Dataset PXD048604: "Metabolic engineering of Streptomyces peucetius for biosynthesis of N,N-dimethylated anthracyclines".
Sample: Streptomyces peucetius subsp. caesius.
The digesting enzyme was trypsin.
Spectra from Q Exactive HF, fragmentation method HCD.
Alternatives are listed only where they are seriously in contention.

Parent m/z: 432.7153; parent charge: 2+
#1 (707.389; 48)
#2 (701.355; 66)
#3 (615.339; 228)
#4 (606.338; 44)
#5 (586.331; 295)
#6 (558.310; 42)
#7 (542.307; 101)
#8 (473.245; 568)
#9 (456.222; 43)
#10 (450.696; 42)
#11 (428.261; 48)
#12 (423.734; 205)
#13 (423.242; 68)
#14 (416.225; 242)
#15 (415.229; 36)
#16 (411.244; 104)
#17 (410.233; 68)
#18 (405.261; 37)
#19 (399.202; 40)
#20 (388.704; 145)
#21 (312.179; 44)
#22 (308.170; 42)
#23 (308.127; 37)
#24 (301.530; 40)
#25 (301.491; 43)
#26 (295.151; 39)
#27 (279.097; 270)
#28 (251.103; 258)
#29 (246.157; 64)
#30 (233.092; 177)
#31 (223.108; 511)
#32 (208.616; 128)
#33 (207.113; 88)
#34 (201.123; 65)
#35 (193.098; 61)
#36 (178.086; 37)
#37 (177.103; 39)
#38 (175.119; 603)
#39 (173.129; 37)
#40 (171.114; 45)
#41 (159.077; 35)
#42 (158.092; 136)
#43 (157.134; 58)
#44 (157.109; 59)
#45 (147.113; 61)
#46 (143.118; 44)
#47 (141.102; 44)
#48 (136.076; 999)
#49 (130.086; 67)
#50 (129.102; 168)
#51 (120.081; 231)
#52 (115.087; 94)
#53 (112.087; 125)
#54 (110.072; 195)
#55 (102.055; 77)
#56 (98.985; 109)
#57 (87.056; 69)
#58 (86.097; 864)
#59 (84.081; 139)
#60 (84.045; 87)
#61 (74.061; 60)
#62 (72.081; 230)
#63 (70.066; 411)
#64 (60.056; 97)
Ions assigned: 175.119 is y1 +R; 416.225 is y4 +PGS; 208.616 is y4^2; 473.245 is y5 +G; 586.331 is y6 +I; 701.355 is y7 +D; 279.097 is b2 +YD; 157.109 is y1-H2O; 158.092 is y1-NH3; 399.202 is y4-NH3; 456.222 is y5-NH3; 251.103 is a2; 143.118 is int(IG-CO); 171.114 is int(IG); 70.066 is immonium P; 86.097 is immonium L/I; 112.087 is immonium R-NH3; 136.076 is immonium Y
Interpretation: YDIGPGSR
Chance of being right: 99%
Runners-up: nothing close
Modifications: none | Calculated mass: 863.4137 Da | Error: +2.7 ppm | Cleavages seen: 5 of 7 | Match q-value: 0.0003 | Measured neutral mass: 863.416 Da